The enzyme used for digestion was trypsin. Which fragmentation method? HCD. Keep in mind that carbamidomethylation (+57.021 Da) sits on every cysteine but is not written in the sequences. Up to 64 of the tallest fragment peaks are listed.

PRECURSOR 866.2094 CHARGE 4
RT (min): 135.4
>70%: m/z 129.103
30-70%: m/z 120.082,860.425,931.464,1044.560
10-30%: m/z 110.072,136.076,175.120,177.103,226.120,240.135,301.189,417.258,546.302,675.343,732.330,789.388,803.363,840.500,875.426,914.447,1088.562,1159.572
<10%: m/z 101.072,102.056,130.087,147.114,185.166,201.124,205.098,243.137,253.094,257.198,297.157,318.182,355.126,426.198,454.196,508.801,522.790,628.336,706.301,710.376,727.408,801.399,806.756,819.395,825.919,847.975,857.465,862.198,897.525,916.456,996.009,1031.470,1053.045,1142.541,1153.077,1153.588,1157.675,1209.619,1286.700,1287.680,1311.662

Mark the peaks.
- y1, 147.114
- y3, 417.258
- y4, 546.302
- y5, 675.343
- y6, 789.388
- y7, 860.425
- y8, 931.464
- y9, 1044.560
- y10, 1159.572
- y11, 1287.680
- y15(2+), 875.426
- y17(2+), 996.009
- y18(2+), 1053.045
- y19(2+), 1088.562
- y20(2+), 1153.077
- y23(2+), 1311.662
- b2, 257.198
- b2(2+), 129.103
- b5, 628.336
- b6, 727.408
- b6(3+), 243.137
- b7, 840.500
- b8, 897.525
- b9(2+), 522.790
- b10, 1157.675
- b11, 1286.700
- b21(2+), 1209.619
- b21(3+), 806.756
- y1-NH3, 130.087
- y8-NH3, 914.447
- y10-NH3, 1142.541
- b6-NH3, 710.376
- b15-H2O(2+), 847.975
- internal GF-CO, 177.103
- internal GF, 205.098
- internal LGF, 318.182
- Q immonium, 101.072
- E immonium, 102.056
- F immonium, 120.082
- y20(2+) 13C, 1153.588

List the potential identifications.
KKQQDVLGFLEANKIGFEEKDIAANEENRK
Confidence: almost certain

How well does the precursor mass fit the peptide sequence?
Theory gives m/z 866.2060; the error is then +3.9 ppm.

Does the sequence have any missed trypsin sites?
The sequence shows 5: after K1, K2, K14, K20 and R29.

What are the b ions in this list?
b2, b5, b6, b7, b8, b9, b10, b11 and b21.

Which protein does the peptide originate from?
Adapter SH3BGRL (SH3BGRL, O75368), residues 18 to 47.